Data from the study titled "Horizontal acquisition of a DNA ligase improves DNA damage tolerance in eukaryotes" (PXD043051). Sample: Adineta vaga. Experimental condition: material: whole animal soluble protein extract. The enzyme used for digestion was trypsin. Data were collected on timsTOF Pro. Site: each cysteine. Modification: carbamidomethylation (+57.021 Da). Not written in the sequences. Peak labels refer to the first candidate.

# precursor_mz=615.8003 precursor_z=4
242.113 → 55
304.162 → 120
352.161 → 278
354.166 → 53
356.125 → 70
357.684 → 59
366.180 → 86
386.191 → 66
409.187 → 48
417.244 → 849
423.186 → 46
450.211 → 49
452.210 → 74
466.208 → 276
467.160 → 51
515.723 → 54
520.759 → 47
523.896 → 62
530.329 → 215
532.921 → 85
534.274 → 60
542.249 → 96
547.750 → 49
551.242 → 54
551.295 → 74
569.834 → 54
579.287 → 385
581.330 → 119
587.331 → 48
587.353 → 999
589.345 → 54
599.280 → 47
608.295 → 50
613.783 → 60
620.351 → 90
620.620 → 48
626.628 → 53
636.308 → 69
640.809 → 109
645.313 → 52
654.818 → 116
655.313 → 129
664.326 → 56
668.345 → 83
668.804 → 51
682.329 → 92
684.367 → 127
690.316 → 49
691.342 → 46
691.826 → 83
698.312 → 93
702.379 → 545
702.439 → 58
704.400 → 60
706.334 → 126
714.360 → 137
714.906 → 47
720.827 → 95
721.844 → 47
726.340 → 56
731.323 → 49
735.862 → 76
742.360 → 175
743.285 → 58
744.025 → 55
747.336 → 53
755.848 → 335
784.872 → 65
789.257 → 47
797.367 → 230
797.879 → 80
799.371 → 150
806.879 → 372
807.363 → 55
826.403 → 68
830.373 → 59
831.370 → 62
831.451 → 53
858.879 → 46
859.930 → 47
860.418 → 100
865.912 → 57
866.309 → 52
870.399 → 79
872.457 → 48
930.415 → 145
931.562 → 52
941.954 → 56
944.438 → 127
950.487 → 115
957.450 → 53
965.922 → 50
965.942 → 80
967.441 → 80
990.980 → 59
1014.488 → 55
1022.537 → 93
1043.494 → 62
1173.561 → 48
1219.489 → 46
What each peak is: y2 = 304.162, b3 = 352.161, y3 = 417.244, b4 = 466.208, y4 = 530.329, a5 = 551.295, b5 = 579.287, y5 = 587.353, y11-H2O(2+) = 636.308, y11(2+) = 645.313, b11(2+) = 654.818, y6-H2O = 684.367, y6 = 702.379, a6 = 714.360, b6 = 742.360, b13-NH3(2+) = 747.336, b13(2+) = 755.848, b14-H2O(2+) = 797.367, b7 = 799.371, y15(2+) = 859.930, b8 = 930.415, y8 = 950.487, b17(2+) = 965.942, b9 = 1043.494
Candidates, best first:
#1 DVHNLYGMLQHMATFDGLLER: confident
Modified residues: none
Formula: C108H166N30O32S2
Theoretical neutral mass: 2459.1726 Da
Mass error: -0.2 ppm
Matched intensity: 52%
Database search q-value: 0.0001
Measured neutral mass: 2459.172 Da